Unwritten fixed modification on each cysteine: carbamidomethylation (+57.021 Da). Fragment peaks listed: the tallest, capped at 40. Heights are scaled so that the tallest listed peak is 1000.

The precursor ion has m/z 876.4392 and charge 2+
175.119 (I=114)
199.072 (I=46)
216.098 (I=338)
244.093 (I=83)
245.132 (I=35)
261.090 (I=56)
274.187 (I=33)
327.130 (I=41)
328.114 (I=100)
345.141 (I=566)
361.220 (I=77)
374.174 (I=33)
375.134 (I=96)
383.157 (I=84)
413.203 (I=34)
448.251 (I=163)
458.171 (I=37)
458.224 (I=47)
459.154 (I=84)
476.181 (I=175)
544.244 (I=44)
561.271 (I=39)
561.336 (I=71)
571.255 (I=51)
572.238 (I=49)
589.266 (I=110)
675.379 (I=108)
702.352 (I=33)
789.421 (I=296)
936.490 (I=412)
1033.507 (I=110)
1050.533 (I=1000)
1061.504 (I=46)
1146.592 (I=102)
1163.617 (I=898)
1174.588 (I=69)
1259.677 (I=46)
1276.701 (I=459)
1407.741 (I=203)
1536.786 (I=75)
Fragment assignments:
m/z 175.119: y1 +R
m/z 274.187: y2 +V
m/z 361.220: y3 +S
m/z 448.251: y4 +S
m/z 561.336: y5 +L
m/z 675.379: y6 +N
m/z 789.421: y7 +N
m/z 936.490: y8 +F
m/z 1050.533: y9 +N
m/z 1163.617: y10 +L
m/z 1276.701: y11 +L
m/z 1407.741: y12 +M
m/z 1536.786: y13 +E
m/z 216.098: b2 +TN
m/z 345.141: b3 +E
m/z 476.181: b4 +M
m/z 589.266: b5 +L
m/z 702.352: b6 +L
m/z 1033.507: y9-NH3
m/z 1146.592: y10-NH3
m/z 1259.677: y11-NH3
m/z 199.072: b2-NH3
m/z 327.130: b3-H2O
m/z 328.114: b3-NH3
m/z 458.171: b4-H2O
m/z 459.154: b4-NH3
m/z 571.255: b5-H2O
m/z 572.238: b5-NH3
m/z 561.271: a5
m/z 244.093: internal NE
m/z 245.132: internal ML
m/z 261.090: internal EM
m/z 374.174: internal EML
m/z 375.134: internal NEM
Candidates:
  TNEMLLNFNNLSSVR - 0.99
Molecular formula: C74H122N22O25S; Matched intensity: 95%; Backbone bonds with an ion: 13 of 14; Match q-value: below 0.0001; Protein: KxDL motif-containing protein 1 (Kxd1, Q80XH1); Organism: Mus musculus

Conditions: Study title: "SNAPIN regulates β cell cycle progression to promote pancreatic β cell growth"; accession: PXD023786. The sample material stems from Mus musculus. Experimental condition: strain: Min6; material: pancreatic beta cell line cells; treatment: anti-Flag pull-down; extract: Flag immunoprecipitation eluate. The peptides result from digestion with trypsin. Instrument: Orbitrap Fusion Lumos; fragmentation: HCD.